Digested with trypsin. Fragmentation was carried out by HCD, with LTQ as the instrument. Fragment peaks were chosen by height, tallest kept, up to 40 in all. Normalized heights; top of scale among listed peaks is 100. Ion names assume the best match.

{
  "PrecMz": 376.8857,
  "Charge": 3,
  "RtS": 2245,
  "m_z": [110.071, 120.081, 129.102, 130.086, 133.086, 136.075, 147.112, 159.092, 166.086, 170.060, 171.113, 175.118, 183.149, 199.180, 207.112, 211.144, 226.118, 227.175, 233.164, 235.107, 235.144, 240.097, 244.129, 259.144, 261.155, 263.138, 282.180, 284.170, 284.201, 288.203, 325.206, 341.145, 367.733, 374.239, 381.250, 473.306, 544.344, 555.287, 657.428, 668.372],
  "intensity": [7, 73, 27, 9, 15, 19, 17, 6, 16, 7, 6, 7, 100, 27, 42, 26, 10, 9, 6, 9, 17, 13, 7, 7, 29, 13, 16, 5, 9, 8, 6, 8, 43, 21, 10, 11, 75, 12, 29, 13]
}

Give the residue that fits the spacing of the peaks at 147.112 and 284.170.
That is a gap of 137.058, so it matches histidine (H) (residue mass 137.059).

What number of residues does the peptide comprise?
Number of residues: 10.

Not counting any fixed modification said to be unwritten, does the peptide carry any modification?
No reportable modification.

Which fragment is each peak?
ion	m/z
y1 +K	147.112
y2 +H	284.170
y5 +GDV	555.287
y6 +L	668.372
y7(3+) +L	261.155
b2 +SF	235.107
y1-H2O	129.102
y1-NH3	130.086
a2	207.112
imm. H	110.071
imm. F	120.081

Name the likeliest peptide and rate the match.
1. SFILLGDVHK, 99%